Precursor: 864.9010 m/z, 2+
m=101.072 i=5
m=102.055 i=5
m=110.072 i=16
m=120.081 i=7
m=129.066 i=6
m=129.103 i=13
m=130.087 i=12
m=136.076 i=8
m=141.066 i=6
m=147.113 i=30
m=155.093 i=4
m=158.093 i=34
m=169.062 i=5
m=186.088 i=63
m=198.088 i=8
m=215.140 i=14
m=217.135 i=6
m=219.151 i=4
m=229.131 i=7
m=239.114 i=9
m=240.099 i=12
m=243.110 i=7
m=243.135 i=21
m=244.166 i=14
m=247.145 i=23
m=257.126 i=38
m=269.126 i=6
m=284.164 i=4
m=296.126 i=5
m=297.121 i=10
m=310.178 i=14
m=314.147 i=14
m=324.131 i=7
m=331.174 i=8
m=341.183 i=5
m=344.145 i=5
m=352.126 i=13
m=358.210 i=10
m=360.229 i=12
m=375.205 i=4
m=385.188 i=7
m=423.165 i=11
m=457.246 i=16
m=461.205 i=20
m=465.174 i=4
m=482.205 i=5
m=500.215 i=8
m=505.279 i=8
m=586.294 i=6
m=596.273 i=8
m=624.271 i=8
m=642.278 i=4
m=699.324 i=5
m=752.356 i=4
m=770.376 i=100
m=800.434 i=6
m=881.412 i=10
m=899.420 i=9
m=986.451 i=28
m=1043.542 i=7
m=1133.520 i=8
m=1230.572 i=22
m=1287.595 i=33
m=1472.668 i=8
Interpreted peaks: y1 (147.11), y2 (310.18), y3 (457.25), y4 (586.29), y6 (770.38), y7 (899.42), y8 (986.45), y9 (1133.52), y10 (1230.57), y11 (1287.60), y13 (1472.67), b2 (186.09), b3 (257.13), b4 (314.15), y1-H2O (129.10), y1-NH3 (130.09), y7-H2O (881.41), y12-H2O^2 (699.32), b2-NH3 (169.06), b3-H2O (239.11), b3-NH3 (240.10), b4-NH3 (297.12), b6-NH3 (482.21), a2 (158.09), a3 (229.13), internal AG (129.07), internal GQG (243.11), internal PFSE (461.21), internal PSEFY (624.27), imm. Q (101.07), imm. E (102.06), imm. F (120.08), imm. Y (136.08)
Leading candidate: NAAGQGPFSEPSEFYK - very high
Elemental formula: C78H109N19O26; Mass error: +4.8 ppm; Protein match: Titin (TTN, Q8WZ42); Position in protein: 28071-28086; Species: Homo sapiens; Precursor neutral mass: 1727.787 Da; Order not shown by the fragments: N1-A2, P11-S12

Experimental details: Derived from Homo sapiens. Experimental condition: clinical group: histologically normal; time: adult; material: heart; extract: basic reversed-phase peptide fractionation; method: basic reversed-phase fractionation, LTQ Orbitrap Velos; fraction: 15. Fragmentation mode: HCD.